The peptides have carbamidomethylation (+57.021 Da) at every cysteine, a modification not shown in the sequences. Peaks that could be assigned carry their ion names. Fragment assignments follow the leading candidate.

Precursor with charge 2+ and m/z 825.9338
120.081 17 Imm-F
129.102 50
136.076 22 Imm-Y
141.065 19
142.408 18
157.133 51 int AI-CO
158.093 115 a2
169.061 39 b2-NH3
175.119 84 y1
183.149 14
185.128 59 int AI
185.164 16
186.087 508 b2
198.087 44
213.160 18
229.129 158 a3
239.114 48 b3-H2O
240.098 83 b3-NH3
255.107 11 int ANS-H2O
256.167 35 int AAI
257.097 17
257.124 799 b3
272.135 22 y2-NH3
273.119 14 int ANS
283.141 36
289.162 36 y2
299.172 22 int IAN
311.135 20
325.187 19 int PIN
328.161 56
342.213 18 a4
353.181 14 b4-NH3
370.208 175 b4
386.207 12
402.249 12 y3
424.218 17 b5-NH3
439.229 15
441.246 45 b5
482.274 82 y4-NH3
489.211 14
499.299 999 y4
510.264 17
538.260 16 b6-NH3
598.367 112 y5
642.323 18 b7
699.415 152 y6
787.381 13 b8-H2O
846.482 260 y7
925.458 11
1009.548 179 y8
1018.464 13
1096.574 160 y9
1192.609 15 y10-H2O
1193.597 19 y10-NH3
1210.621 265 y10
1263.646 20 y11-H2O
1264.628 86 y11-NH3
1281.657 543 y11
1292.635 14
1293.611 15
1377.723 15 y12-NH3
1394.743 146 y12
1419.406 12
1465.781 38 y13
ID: NAAIANSYFTVPINR
P(correct): 0.99
Calculated monoisotopic mass: 1649.8526 Da; Intensity explained: 93%; Cleavages seen: 13 of 14; Source protein: Beta-ureidopropionase (NEMVEDRAFT_v1g211696, A7SG03); Protein's organism: Nematostella vectensis; Neutral mass: 1649.853 Da

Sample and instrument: Sample from Nematostella vectensis. Digested with trypsin. Acquisition: HCD on Q Exactive.